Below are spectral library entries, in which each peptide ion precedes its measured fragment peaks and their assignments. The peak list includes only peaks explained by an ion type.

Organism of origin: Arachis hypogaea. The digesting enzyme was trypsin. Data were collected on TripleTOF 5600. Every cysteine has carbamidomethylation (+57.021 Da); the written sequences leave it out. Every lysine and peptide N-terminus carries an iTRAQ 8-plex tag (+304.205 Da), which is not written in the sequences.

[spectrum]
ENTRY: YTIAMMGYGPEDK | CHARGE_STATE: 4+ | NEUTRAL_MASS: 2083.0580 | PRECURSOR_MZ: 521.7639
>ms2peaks
m_z:104.054; I:272; ion:immonium M | m_z:136.079; I:999; ion:immonium Y | m_z:440.276; I:589; ion:a1 | m_z:451.325; I:727; ion:y1 | m_z:468.269; I:720; ion:b1 | m_z:566.347; I:407; ion:y2 | m_z:569.328; I:636; ion:b2 | m_z:664.405; I:251; ion:b3-H2O |
m_z:682.405; I:268; ion:b3 | m_z:695.385; I:229; ion:y3 | m_z:792.432; I:135; ion:y4 | m_z:884.497; I:314; ion:b5
Confidence in the match: very high, 99%

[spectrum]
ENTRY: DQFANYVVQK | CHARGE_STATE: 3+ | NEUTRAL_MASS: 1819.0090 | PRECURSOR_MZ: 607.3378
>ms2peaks
m_z:136.076; I:691; ion:immonium Y | m_z:333.157; I:66; ion:int. FAN | m_z:420.234; I:680; ion:b1 | m_z:451.317; I:530; ion:y1 | m_z:520.293; I:99; ion:a2 | m_z:548.294; I:716; ion:b2 | m_z:579.377; I:100; ion:y2 | m_z:667.380; I:184; ion:a3 |
m_z:678.441; I:327; ion:y3 | m_z:766.399; I:219; ion:b4 | m_z:880.445; I:999; ion:b5 | m_z:1043.509; I:113; ion:b6 | m_z:1142.571; I:117; ion:b7
Confidence in the match: very high, 99%

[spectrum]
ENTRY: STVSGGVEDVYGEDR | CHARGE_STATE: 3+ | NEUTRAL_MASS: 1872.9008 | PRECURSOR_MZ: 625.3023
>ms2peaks
m_z:129.103; I:115; ion:int. GV-CO | m_z:136.077; I:363; ion:immonium Y | m_z:145.061; I:65; ion:int. SG | m_z:157.098; I:52; ion:int. GV | m_z:158.094; I:128; ion:y1-NH3 | m_z:175.120; I:419; ion:y1 | m_z:187.108; I:93; ion:int. VS | m_z:202.083; I:88; ion:int. SGG |
m_z:221.092; I:72; ion:int. YG | m_z:227.067; I:95; ion:int. ED-H2O | m_z:245.078; I:132; ion:int. ED | m_z:273.121; I:132; ion:y2-NH3 | m_z:290.146; I:276; ion:y2 | m_z:305.209; I:103; ion:intact tag | m_z:344.146; I:91; ion:int. VED | m_z:350.134; I:42; ion:int. YGE |
m_z:392.242; I:266; ion:b1 | m_z:401.170; I:49; ion:y3-H2O | m_z:419.187; I:53; ion:y3 | m_z:459.184; I:109; ion:y4-NH3 | m_z:465.160; I:57; ion:int. YGED | m_z:465.292; I:59; ion:a2 | m_z:475.280; I:393; ion:b2-H2O | m_z:476.210; I:557; ion:y4 |
m_z:493.289; I:437; ion:b2 | m_z:564.363; I:118; ion:a3 | m_z:574.349; I:137; ion:b3-H2O | m_z:592.356; I:350; ion:b3 | m_z:622.247; I:122; ion:y5-NH3 | m_z:639.272; I:999; ion:y5 | m_z:661.378; I:67; ion:b4-H2O | m_z:679.385; I:169; ion:b4 |
m_z:718.407; I:52; ion:b5-H2O | m_z:736.410; I:194; ion:b5 | m_z:738.341; I:451; ion:y6 | m_z:765.435; I:113; ion:a6 | m_z:793.431; I:998; ion:b6 | m_z:853.370; I:457; ion:y7 | m_z:864.510; I:67; ion:a7 | m_z:892.496; I:155; ion:b7 |
m_z:964.401; I:118; ion:y8-H2O | m_z:982.409; I:503; ion:y8 | m_z:1136.562; I:196; ion:b9
Confidence in the match: very high, 99%

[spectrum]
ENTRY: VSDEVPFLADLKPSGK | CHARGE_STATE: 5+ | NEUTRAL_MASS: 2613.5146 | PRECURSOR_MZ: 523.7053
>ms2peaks
m_z:300.155; I:160; ion:int. LAD | m_z:305.212; I:521; ion:intact tag | m_z:332.106; I:150; ion:int. SDE | m_z:358.212; I:139; ion:int. PFL | m_z:376.282; I:114; ion:a1 | m_z:404.280; I:812; ion:b1 | m_z:451.319; I:499; ion:y1 | m_z:508.333; I:376; ion:y2 |
m_z:544.272; I:156; ion:int. PFLAD | m_z:588.325; I:123; ion:b3-H2O | m_z:595.377; I:370; ion:y3 | m_z:606.341; I:999; ion:b3 | m_z:692.423; I:628; ion:y4 | m_z:735.376; I:890; ion:b4 | m_z:1078.569; I:112; ion:b7
Confidence in the match: very high, 99%

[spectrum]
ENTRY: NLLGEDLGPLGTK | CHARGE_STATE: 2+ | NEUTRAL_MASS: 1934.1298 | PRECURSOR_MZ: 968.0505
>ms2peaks
m_z:305.213; I:530; ion:intact tag | m_z:419.253; I:368; ion:b1 | m_z:451.315; I:395; ion:y1 | m_z:532.344; I:395; ion:b2 | m_z:609.376; I:236; ion:y3 | m_z:645.427; I:999; ion:b3 | m_z:819.513; I:367; ion:y5 | m_z:831.482; I:678; ion:b5 |
m_z:876.549; I:441; ion:y6 | m_z:946.526; I:686; ion:b6 | m_z:989.621; I:526; ion:y7 | m_z:1059.608; I:340; ion:b7 | m_z:1116.611; I:710; ion:b8 | m_z:1290.741; I:756; ion:y10 | m_z:1326.740; I:424; ion:b10
Confidence in the match: very high, 99%